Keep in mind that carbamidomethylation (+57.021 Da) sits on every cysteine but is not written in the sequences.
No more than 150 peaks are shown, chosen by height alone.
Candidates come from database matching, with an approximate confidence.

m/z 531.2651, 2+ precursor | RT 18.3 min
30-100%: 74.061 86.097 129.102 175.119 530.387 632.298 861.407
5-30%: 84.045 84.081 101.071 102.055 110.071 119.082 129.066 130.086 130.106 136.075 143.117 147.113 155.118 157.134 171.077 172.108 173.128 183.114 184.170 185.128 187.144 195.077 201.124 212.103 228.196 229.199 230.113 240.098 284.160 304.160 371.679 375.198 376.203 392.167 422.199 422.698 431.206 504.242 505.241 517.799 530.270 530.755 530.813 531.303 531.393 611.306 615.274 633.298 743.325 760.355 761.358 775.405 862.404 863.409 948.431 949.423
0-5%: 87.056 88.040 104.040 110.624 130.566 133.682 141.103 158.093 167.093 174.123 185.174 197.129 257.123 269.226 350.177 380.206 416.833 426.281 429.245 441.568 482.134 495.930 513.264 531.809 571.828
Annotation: 175.119 -> y1 +R; 304.160 -> y2 +E; 375.198 -> y3 +A; 504.242 -> y4 +E; 632.298 -> y5 +Q; 760.355 -> y6 +Q; 861.407 -> y7 +T; 431.206 -> y7 2+; 948.431 -> y8 +S; 201.124 -> b2 +LS; 158.093 -> y1-NH3; 615.274 -> y5-NH3; 743.325 -> y6-NH3; 371.679 -> y6-H2O 2+; 422.199 -> y7-H2O 2+; 422.698 -> y7-NH3 2+; 183.114 -> b2-H2O; 284.160 -> b3-H2O; 173.128 -> a2; 212.103 -> internal TQ-H2O; 230.113 -> internal TQ; 257.123 -> internal QQ; 74.061 -> Imm-T; 84.045 -> Imm-E-H2O; 86.097 -> Imm-L/I; 101.071 -> Imm-Q; 102.055 -> Imm-E; 376.203 -> y3 M+1; 505.241 -> y4 M+1; 633.298 -> y5 M+1; 761.358 -> y6 M+1; 862.404 -> y7 M+1; 863.409 -> y7 M+2
First choice: LSTQQEAER (99%)
Precursor error: +0.7 ppm | Explained intensity: 56% | Bond coverage: 8 of 8 | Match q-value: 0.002 | Protein match: Histone deacetylase 5 (HDAC5, Q9UQL6) | Residues: 393-401 | Order taken from the database: none

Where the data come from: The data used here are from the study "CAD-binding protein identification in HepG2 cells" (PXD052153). The biological source of the sample is Homo sapiens. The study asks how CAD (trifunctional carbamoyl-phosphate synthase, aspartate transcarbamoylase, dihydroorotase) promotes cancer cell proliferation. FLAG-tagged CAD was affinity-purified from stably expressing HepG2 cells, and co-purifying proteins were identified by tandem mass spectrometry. Sample details: strain: HepG2; material: cell lysate; genotype: stable expression of FLAG-tagged CAD; treatment: pull-down with bait FLAG-CAD; extract: anti-FLAG M2 affinity purification, on-bead tryptic digest. The proteins had been digested by trypsin. Instrument = Q Exactive; fragmentation = HCD.